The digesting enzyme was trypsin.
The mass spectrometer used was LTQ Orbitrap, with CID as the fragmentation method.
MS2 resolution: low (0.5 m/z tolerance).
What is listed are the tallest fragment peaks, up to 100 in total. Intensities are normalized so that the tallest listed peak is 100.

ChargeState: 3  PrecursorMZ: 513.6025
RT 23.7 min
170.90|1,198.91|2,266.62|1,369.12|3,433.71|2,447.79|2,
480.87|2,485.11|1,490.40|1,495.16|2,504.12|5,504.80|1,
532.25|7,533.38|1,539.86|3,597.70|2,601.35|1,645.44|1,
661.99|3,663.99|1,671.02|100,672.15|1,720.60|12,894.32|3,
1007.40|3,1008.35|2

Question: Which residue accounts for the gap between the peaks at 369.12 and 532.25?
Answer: Peak-to-peak difference 163.13; matches tyrosine (Y), residue mass 163.06.

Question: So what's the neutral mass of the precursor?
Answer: First m/z − 1.00728, then × 3: 1537.786 Da.

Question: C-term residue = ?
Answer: The residue is arginine (R).

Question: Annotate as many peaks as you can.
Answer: y3+ = 369.12, y4+ = 532.25, y9++ = 539.86, y10++ = 597.70, y11++ = 671.02, y12++ = 720.60, b8+ = 894.32, b9+ = 1007.40, b9++ = 504.12, y11-H2O++ = 661.99, y4+ iso1 = 533.38, b9+ iso1 = 1008.35

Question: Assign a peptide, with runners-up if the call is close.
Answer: VVFDRGGYLYHGR
Estimated confidence: 0.99

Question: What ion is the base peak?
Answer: m/z 671.02 corresponds to y11++, i.e. the last 11 residues (FDRGGYLYHGR), charge 2+.

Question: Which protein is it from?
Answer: Large ribosomal subunit protein uL18 (rplR, A0A2T5IP88), residues 91 to 103.